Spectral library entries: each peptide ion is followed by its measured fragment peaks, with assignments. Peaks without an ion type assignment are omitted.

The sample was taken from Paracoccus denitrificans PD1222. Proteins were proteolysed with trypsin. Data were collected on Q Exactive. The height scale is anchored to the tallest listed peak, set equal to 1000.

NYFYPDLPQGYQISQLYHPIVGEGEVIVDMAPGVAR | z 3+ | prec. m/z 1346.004
425.182 | 1000 <b3>
278.114 | 452 <b2>
1562.304 | 427 <y29 2+>
1724.885 | 393 <y32 2+>
1808.954 | 370 <y18>
701.377 | 239 <y7>
499.299 | 139 <y5>
1499.755 | 127 <y15>
1618.849 | 101 <y30 2+>
588.246 | 89 <b4>
1946.026 | 83 <y19>
915.470 | 79 <y9>
326.171 | 79 <PDL internal>
1313.685 | 75 <y13>
913.410 | 70 <b7>
1028.557 | 68 <y10>
1598.824 | 66 <y16>
1449.742 | 65 <y27 2+>
283.144 | 61 <YF-CO internal>
311.139 | 60 <YF internal>
1806.406 | 58 <y33 2+>
816.404 | 53 <y8>
407.171 | 52 <b3-H2O>
397.188 | 51 <a3>
408.155 | 49 <b3-NH3>
896.380 | 49 <b7-NH3>
1127.628 | 48 <y11>
1219.134 | 45 <y23 2+>
570.335 | 44 <y6>
376.150 | 43 <YPD internal>
560.252 | 40 <a4>
1716.370 | 40 <y32-NH3 2+>
687.345 | 40 <PQGYQI internal>
2109.069 | 38 <y20>
885.413 | 38 <a7>
489.235 | 35 <YPDL internal>
1204.616 | 34 <y33 3+>
1553.791 | 33 <y29-NH3 2+>
1339.705 | 29 <y25 2+>
1421.232 | 28 <y26 2+>
904.985 | 28 <y18 2+>
973.512 | 28 <y19 2+>
1275.676 | 25 <y24 2+>
Probability: 0.99

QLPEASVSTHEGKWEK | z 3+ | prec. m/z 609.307
214.155 | 1000 <a2>
792.886 | 675 <y14 2+>
227.103 | 384 <PE internal>
224.139 | 303 <b2-H2O>
129.103 | 298 <y1-H2O>
199.108 | 273 <PE-CO internal>
679.840 | 268 <y12 2+>
528.927 | 260 <y14 3+>
242.150 | 221 <b2>
1101.529 | 195 <y9>
298.141 | 188 <PEA internal>
744.362 | 153 <y13 2+>
130.087 | 145 <y1-NH3>
147.113 | 135 <y1>
647.353 | 114 <y5>
776.398 | 111 <y6>
385.173 | 110 <PEAS internal>
462.236 | 103 <y3>
913.457 | 93 <b9>
258.145 | 91 <y2-H2O>
141.066 | 88 <AS-H2O internal>
644.321 | 88 <y11 2+>
551.271 | 79 <y9 2+>
225.124 | 73 <b2-NH3>
783.882 | 68 <y14-H2O 2+>
603.305 | 66 <precursor-H2O 3+>
276.156 | 66 <y2>
457.232 | 53 <y7 2+>
1359.662 | 53 <y12 13C>
1287.634 | 51 <y11>
735.351 | 51 <y13-H2O 2+>
1358.669 | 45 <y12>
322.180 | 45 <b3-NH3>
670.834 | 44 <y12-H2O 2+>
484.240 | 42 <PEASV internal>
1014.504 | 27 <y8>
600.809 | 27 <y10 2+>
1200.597 | 26 <y10>
159.077 | 26 <AS internal>
Probability: 0.99